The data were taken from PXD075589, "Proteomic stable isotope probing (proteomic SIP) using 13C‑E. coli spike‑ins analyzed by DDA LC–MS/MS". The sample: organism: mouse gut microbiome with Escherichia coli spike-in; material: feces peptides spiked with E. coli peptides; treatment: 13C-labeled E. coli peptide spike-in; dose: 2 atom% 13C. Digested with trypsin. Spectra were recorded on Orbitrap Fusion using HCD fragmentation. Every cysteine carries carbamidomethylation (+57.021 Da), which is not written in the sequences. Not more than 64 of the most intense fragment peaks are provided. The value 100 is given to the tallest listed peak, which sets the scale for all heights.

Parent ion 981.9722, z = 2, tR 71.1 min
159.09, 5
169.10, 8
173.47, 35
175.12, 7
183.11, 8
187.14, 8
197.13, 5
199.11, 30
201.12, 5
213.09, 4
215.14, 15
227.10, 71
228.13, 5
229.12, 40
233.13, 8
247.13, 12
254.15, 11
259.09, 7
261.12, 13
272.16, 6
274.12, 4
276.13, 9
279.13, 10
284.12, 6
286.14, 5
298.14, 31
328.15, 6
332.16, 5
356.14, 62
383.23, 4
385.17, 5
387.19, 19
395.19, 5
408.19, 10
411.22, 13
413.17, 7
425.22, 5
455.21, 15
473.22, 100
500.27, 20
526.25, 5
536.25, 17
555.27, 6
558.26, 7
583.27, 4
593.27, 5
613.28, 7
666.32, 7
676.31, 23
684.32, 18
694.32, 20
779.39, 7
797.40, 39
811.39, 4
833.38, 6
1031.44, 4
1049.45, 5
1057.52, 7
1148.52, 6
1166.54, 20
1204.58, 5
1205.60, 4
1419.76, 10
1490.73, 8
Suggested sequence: ITGLDPAEPYFQGTPEEV
Confidence: 0.90
Theoretical neutral mass: 1961.9258 Da
Mass error: +2.0 ppm
Explained intensity: 60%
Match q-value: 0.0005
Cleavage: one end was not made by the enzyme
Residues the ladder does not order: I1-T2, L4-D5, P6-E8, P9-Y10, Q12-T14, P15-E16, E17-V18
Assignments:
  247.13 y2 +EV
  473.22 y4 +PE
  1166.54 y10
  215.14 b2 +IT
  272.16 b3 +G
  500.27 b5 +LD
  797.40 b8 +PAE
  1057.52 b10 +PY
  1204.58 b11 +F
  1490.73 b14 +QGT
  229.12 y2-H2O
  455.21 y4-H2O
  613.28 y6-H2O
  1148.52 y10-H2O
  197.13 b2-H2O
  254.15 b3-H2O
  779.39 b8-H2O
  187.14 a2
  284.12 int. DPA
  286.14 int. GLD
  298.14 int. PAE
  328.15 int. TPE
  356.14 int. PEE
  385.17 int. GTPE
  387.19 int. TGLD
  395.19 int. PAEP
  408.19 int. PYF
  413.17 int. DPAE
  536.25 int. PYFQ
  558.26 int. PAEPY
  593.27 int. PYFQG
  694.32 int. PYFQGT